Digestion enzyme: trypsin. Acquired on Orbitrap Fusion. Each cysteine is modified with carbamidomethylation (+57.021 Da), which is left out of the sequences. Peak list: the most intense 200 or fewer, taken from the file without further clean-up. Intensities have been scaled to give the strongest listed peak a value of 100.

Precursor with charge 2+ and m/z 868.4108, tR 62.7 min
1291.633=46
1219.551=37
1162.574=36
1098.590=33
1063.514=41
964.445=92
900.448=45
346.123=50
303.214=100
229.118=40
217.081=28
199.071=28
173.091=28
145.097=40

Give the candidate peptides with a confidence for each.
ESEVEVVNLDM[Oxidation]GDKR
P(correct): 0.99

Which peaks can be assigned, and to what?
y2 = 303.214, y8 = 964.445, y9 = 1063.514, y10 = 1162.574, y11 = 1291.633, b2 = 217.081, b3 = 346.123, y8-64 = 900.448, y10-64 = 1098.590, b2-18 = 199.071, int EV = 229.118

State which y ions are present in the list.
y2, y8, y9, y10 and y11.

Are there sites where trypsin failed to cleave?
Missed cleavage count: 1; located after K14.